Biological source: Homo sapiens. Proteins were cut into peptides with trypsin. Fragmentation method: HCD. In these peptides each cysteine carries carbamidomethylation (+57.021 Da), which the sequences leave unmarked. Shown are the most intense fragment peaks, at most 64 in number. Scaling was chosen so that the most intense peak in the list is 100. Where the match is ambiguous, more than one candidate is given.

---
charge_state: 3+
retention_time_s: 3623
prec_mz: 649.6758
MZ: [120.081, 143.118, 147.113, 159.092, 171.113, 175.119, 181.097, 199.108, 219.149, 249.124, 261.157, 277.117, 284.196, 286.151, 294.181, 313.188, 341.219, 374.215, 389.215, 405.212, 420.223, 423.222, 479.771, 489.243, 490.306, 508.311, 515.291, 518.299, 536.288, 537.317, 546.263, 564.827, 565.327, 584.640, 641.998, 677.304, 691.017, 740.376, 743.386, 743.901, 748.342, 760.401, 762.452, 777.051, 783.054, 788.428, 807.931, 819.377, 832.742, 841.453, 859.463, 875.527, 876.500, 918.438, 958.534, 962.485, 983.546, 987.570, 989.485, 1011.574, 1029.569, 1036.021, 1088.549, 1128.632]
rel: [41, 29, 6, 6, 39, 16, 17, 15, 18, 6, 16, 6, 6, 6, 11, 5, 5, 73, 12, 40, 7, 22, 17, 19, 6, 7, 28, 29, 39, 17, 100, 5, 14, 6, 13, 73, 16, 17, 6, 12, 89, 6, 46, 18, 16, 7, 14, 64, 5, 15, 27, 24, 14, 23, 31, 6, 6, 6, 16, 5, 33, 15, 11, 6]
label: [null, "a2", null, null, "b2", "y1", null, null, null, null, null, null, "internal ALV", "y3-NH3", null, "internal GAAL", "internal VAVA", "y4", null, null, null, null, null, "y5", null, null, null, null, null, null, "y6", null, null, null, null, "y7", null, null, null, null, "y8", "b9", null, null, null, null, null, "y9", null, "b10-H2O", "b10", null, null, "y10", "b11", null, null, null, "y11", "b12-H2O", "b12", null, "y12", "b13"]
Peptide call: GLGGYGAALVVAVAAMGDAGAR
Posterior probability: 0.99
Mods: none
Chemical formula: C84H139N25O26S
Monoisotopic mass: 1946.0044 Da
Precursor mass error: +0.6 ppm
Share of listed intensity explained: 52%
Protein's organism: Homo sapiens
Precursor neutral mass: 1946.006 Da
Stretches of unproven order: G1-L2, G3-L9, A19-A21